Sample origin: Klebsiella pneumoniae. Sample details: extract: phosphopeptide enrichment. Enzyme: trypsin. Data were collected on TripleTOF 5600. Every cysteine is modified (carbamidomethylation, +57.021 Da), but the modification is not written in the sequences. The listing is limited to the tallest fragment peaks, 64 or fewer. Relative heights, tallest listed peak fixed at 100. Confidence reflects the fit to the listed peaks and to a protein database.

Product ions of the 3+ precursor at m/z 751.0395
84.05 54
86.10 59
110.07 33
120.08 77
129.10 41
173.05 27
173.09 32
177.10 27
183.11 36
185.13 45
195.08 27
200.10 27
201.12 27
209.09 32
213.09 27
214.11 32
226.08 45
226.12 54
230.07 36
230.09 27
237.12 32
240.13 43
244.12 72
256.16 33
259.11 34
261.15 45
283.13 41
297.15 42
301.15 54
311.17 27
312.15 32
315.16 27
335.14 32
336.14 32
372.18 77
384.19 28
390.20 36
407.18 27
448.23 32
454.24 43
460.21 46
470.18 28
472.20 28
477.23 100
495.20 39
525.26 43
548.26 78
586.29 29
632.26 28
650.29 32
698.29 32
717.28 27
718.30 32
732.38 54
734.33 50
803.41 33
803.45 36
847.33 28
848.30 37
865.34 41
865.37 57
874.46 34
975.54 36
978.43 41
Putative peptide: N[Deamidated]GGVNSGFMIAQVTAAALASENK
Conf.: strong, 85%
Alternatives: something unlisted, very weak, 15%
Modifications: deamidation on N1
Elemental formula: C95H155N27O34S
Theoretical neutral mass: 2250.0950 Da
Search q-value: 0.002
Protein's organism: Klebsiella pneumoniae
Neutral mass: 2250.097 Da
Matched peaks:
84.05 54 ?
86.10 59 immonium L/I
110.07 33 ?
120.08 77 immonium F
129.10 41 y1-H2O
173.05 27 b2
173.09 32 ?
177.10 27 ?
183.11 36 ?
185.13 45 ?
195.08 27 ?
200.10 27 ?
201.12 27 ?
209.09 32 ?
213.09 27 ?
214.11 32 ?
226.08 45 ?
226.12 54 ?
230.07 36 b3
230.09 27 ?
237.12 32 ?
240.13 43 ?
244.12 72 y2-NH3
256.16 33 ?
259.11 34 ?
261.15 45 y2
283.13 41 ?
297.15 42 ?
301.15 54 VNS internal
311.17 27 ?
312.15 32 ?
315.16 27 TAAA internal
335.14 32 ?
336.14 32 GFM internal
372.18 77 y3-H2O
384.19 28 ?
390.20 36 y3
407.18 27 ?
448.23 32 ?
454.24 43 ?
460.21 46 y4-NH3
470.18 28 ?
472.20 28 ?
477.23 100 y4
495.20 39 ?
525.26 43 ?
548.26 78 y5
586.29 29 ?
632.26 28 ?
650.29 32 ?
698.29 32 ?
717.28 27 b8-NH3
718.30 32 ?
732.38 54 y7
734.33 50 ?
803.41 33 y8
803.45 36 ?
847.33 28 b9-H2O
848.30 37 b9-NH3
865.34 41 b9
865.37 57 ?
874.46 34 y9
975.54 36 ?
978.43 41 b10